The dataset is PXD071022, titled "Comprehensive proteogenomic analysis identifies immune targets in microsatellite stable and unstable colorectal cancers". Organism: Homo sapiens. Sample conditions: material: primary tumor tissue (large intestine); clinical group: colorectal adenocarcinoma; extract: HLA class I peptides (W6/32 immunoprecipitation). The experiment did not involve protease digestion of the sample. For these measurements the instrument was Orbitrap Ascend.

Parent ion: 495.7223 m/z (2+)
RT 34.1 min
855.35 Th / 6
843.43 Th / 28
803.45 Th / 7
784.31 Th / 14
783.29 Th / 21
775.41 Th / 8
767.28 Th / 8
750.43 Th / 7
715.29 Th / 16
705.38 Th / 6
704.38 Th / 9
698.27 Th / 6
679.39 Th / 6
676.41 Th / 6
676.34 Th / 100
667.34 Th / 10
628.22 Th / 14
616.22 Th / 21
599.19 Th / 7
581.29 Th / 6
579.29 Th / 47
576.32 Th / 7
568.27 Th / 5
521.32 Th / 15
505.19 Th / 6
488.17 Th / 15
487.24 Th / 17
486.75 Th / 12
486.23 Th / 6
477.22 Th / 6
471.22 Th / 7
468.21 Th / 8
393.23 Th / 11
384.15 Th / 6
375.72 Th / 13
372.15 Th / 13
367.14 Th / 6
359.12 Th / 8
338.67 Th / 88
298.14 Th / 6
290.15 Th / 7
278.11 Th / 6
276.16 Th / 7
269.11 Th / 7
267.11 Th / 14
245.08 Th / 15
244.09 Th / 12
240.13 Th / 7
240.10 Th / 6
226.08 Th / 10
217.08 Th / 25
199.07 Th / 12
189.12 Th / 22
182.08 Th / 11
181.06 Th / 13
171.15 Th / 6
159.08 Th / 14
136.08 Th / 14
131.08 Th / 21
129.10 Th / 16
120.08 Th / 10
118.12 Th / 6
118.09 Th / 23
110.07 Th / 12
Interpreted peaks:
118.09	y1
189.12	y2
276.16	y3
245.08	b2
359.12	b3
488.17	b4
616.22	b5
715.29	b6
599.19	b5-NH3
698.27	b6-NH3
784.31	b7-H2O
855.35	b8-H2O
217.08	a2
372.15	int(NEQ)
471.22	int(NEQV)
Candidate: DENEQVSAV (0.99)
Modifications: none | Monoisotopic mass: 989.4302 Da | Error: -0.1 ppm | Explained intensity: 23% | Bond coverage: 7 of 8 | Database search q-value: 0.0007 | From protein: Rap guanine nucleotide exchange factor 6 (RAPGEF6, Q8TEU7) | Protein's organism: Homo sapiens | Neutral mass: 989.430 Da | Order not fixed by the main ion series: D1-E2